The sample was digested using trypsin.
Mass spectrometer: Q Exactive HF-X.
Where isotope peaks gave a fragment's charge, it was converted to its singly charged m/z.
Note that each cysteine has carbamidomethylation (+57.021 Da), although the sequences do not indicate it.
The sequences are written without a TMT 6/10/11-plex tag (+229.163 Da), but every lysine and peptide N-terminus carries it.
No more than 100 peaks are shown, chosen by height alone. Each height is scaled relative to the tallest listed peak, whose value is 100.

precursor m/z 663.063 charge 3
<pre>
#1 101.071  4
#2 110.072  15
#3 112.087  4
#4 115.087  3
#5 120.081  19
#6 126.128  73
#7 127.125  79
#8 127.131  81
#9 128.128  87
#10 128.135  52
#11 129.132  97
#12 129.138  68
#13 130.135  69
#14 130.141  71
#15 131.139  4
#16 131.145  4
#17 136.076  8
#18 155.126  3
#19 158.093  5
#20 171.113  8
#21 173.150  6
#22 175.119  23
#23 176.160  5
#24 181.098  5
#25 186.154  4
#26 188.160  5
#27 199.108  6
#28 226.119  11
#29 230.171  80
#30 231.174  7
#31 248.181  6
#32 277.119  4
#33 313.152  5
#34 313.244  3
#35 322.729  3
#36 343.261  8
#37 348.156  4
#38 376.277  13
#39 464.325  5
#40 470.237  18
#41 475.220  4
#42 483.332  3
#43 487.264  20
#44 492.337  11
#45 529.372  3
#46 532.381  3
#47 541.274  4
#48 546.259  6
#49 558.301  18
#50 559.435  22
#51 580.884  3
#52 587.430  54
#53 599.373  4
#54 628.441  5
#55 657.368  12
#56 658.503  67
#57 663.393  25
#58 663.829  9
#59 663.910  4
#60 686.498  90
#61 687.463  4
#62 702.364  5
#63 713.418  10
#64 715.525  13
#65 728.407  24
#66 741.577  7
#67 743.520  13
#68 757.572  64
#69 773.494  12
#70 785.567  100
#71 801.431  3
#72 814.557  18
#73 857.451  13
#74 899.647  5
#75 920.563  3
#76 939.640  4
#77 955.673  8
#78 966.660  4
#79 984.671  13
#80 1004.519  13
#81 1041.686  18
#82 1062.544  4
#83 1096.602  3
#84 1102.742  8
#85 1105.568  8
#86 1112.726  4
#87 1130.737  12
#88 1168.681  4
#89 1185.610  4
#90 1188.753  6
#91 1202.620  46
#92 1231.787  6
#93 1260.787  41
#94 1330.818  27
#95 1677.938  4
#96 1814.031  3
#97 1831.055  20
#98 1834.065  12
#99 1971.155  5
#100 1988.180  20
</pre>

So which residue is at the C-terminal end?
R, that is, arginine.

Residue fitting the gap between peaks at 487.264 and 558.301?
Here the gap is 71.037, a match for alanine (A) with its residue mass of 71.037.

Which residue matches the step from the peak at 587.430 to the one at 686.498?
Gap: 99.068 | Match: valine (V) | Residue mass: 99.068

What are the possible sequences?
#1 KVVPTFEAVAPQSR	99%

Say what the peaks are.
101.071 imm. Q, 112.087 imm. R-NH3, 120.081 imm. F, 126.128 reporter, 127.125 reporter, 127.131 reporter, 128.128 reporter, 128.135 reporter, 129.132 reporter, 129.138 reporter, 130.135 reporter, 130.141 reporter, 131.139 reporter, 131.145 reporter, 158.093 y1-NH3, 171.113 internal AV, 175.119 y1, 181.098 internal PT-H2O, 199.108 internal PT, 226.119 internal PQ, 230.171 intact tag, 231.174 intact tag isotope, 277.119 internal FE, 313.152 internal PQS, 348.156 internal FEA, 470.237 y4-NH3, 475.220 internal PTFE, 483.332 b5-H2O 2+, 487.264 y4, 492.337 b5 2+, 541.274 y5-NH3, 546.259 internal PTFEA, 558.301 y5, 559.435 a1, 587.430 b1, 657.368 y6, 658.503 a2, 686.498 b2, 728.407 y7, 757.572 a3, 785.567 b3, 857.451 y8, 1004.519 y9, 1102.742 a6, 1105.568 y10, 1112.726 b6-H2O, 1130.737 b6, 1202.620 y11, 1330.818 b8

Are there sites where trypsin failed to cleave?
1 missed: after K1.

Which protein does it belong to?
HAUS augmin-like complex subunit 5 (HAUS5, O94927), residues 428 to 441.

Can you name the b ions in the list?
b1, b2, b3, b5, b6 and b8.

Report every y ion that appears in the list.
y1, y4, y5, y6, y7, y8, y9, y10 and y11.